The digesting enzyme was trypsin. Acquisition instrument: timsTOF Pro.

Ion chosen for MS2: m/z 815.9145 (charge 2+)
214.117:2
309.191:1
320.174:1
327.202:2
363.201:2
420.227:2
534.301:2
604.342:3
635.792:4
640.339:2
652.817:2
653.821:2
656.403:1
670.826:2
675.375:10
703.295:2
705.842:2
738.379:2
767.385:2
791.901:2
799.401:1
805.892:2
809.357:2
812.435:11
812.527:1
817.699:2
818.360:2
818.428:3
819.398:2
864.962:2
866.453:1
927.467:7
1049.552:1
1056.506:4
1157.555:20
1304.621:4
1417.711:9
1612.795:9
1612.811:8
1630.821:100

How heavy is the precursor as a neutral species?
Computed: 1629.814 Da. Method: (m/z − 1.00728) × 2.

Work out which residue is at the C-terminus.
It is arginine (R).

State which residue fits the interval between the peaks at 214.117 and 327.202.
Between the peaks lies a gap of 113.085, matching leucine or isoleucine (L/I), for which the residue mass is 113.084.

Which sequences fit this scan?
VNLFTEDHAALTGSR (prob. 99%)

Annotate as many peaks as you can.
214.117: b2+; 309.191: b3-H2O+; 327.202: b3+; 420.227: y4+; 604.342: y6+; 652.817: y12++; 675.375: y7+; 812.435: y8+; 819.398: b7+; 927.467: y9+; 1056.506: y10+; 1157.555: y11+; 1304.621: y12+; 1417.711: y13+; 1630.821: p+